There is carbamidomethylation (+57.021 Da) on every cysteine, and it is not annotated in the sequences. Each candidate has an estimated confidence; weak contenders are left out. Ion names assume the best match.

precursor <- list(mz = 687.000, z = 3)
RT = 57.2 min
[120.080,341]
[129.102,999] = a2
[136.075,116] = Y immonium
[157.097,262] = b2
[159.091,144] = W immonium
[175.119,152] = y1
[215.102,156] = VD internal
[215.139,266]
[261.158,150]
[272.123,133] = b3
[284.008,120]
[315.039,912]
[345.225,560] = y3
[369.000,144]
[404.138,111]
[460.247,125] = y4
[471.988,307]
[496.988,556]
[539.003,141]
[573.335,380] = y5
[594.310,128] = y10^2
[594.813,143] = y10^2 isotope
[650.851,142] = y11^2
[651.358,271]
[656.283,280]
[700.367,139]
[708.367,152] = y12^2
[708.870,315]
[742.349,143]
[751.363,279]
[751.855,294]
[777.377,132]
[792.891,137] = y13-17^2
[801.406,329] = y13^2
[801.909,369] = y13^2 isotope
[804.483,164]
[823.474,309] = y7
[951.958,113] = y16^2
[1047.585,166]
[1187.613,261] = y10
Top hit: GVDGQ[Deamidated]WDLSNYHLLDLGR
Match probability: 95%
Alternative assignments: none close
Chemical formula: C91H135N25O30; Calculated monoisotopic mass: 2057.9807 Da; Bonds covered: 11 of 17; Protein match: C-Jun-amino-terminal kinase-interacting protein 4 (SPAG9, O60271); Residues: 1028-1045; Organism: Homo sapiens; Observed mass: 2057.978 Da; Order not shown by the fragments: G1-V2, G4-Q5, S9-Y11, H12-L13, L16-G17

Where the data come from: Species sampled: Homo sapiens. Cleavage enzyme: trypsin. Fragmentation method: HCD.